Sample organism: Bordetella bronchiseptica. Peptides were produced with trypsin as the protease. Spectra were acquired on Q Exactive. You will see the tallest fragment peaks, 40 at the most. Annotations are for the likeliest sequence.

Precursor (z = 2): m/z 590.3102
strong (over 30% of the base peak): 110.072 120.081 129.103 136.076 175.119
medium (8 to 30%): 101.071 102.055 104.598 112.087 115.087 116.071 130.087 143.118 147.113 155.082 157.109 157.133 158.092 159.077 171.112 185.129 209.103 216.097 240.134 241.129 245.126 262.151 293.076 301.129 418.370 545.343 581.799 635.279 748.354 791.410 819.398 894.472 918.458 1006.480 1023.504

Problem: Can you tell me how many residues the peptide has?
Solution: The peptide is 10 residues long.

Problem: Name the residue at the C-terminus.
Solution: It is arginine (R).

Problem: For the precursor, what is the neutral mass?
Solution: In daltons, 1178.606, from (m/z − 1.00728) × 2.

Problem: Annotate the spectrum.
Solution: 175.119 -> y1 +R, 262.151 -> y2 +S, 545.343 -> y5 +LAV, 894.472 -> y8 +GYE, 1023.504 -> y9 +E, 635.279 -> b5, 748.354 -> b6 +L, 819.398 -> b7 +A, 918.458 -> b8 +V, 157.109 -> y1-H2O, 158.092 -> y1-NH3, 245.126 -> y2-NH3, 1006.480 -> y9-NH3, 791.410 -> a7, 581.799 -> prec-NH3^2+, 102.055 -> imm(E), 112.087 -> imm(R-NH3), 136.076 -> imm(Y)

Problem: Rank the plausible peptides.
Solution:
1. REGYELAVSR | 99%

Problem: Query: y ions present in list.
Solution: y1, y2, y5, y8 and y9.

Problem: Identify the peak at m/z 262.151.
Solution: Ion: y2. m/z: 262.151. Corresponds to the last 2 residues (SR), charge 1+.

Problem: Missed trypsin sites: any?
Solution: 1 (after R1).

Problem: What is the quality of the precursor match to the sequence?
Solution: Error in ppm: +1.2 (calculated m/z 590.3095).